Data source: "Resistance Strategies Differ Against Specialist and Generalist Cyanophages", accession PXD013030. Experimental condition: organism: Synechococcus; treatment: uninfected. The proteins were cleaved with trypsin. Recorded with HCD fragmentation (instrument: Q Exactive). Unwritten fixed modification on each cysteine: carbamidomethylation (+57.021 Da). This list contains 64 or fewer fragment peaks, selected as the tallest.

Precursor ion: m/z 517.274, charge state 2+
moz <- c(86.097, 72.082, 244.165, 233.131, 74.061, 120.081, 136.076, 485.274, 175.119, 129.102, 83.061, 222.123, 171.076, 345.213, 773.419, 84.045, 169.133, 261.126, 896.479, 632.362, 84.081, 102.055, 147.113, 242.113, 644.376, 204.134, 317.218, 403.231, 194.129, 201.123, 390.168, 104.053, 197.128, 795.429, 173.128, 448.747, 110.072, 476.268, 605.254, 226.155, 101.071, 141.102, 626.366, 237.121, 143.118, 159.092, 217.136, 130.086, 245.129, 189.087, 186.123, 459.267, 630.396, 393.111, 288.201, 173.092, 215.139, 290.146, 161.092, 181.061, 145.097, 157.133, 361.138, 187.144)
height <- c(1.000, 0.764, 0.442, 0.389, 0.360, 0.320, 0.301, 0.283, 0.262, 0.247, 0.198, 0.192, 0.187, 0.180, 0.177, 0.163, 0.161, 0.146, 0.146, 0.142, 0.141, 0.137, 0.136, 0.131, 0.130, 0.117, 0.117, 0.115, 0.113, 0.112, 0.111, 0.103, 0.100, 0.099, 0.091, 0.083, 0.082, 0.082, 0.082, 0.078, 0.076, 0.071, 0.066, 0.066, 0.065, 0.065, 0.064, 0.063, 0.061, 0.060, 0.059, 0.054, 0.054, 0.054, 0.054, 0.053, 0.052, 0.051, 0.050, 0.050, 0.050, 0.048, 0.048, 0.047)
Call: M(ox)LEWLTPK
Est. probability: 99%
Competing matches: none found
Modified residues: oxidation on M1; Molecular formula: C48H76N10O13S; Matched intensity: 47%
Labelled peaks: imm(T) = 74.061 | imm(E-H2O) = 84.045 | imm(K-NH3) = 84.081 | imm(L/I) = 86.097 | imm(E) = 102.055 | imm(M) = 104.053 | y1-H2O = 129.102 | y1-NH3 = 130.086 | y1 = 147.113 | imm(W) = 159.092 | b2-CH4SO = 197.128 | y2-H2O = 226.155 | a2 = 233.131 | y2 = 244.165 | b2 = 261.126 | y3 = 345.213 | b3 = 390.168 | parent-CH4SO++ = 485.274 | y5-H2O = 626.366 | y5 = 644.376 | y6 = 773.419